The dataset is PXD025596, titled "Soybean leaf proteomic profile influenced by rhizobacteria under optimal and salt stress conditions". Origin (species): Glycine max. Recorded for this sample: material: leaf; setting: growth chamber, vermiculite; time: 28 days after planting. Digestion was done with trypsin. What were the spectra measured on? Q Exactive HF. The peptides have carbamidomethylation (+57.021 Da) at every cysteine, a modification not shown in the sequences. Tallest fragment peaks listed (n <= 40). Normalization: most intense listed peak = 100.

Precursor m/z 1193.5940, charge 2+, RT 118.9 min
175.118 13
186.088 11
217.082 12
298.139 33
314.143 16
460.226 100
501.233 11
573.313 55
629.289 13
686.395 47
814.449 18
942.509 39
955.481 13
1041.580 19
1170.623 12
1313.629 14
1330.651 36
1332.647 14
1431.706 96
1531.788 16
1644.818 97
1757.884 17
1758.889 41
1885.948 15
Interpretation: DTVGQQINVTCEVQQLLGNNR
Estimated confidence: 99%
PTMs: only the fixed ones
Theoretical neutral mass: 2385.1707 Da
Mass error: +1.2 ppm
Explained intensity: 89%
Backbone bonds with an ion: 14 of 20
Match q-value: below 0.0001
Organism: Glycine max
Neutral mass: 2385.173 Da
Order taken from the database: D1-T2, V3-Q5, N8-V9, G18-N20
Marked peaks: y1 = 175.12, y4 = 460.23, y5 = 573.31, y6 = 686.40, y7 = 814.45, y8 = 942.51, y9 = 1041.58, y10 = 1170.62, y11 = 1330.65, y12 = 1431.71, y14 = 1644.82, y15 = 1757.88, y16 = 1885.95, b2 = 217.08, b5 = 501.23, b6 = 629.29, b9 = 955.48, y11-NH3 = 1313.63, b3-H2O = 298.14, internal GQ = 186.09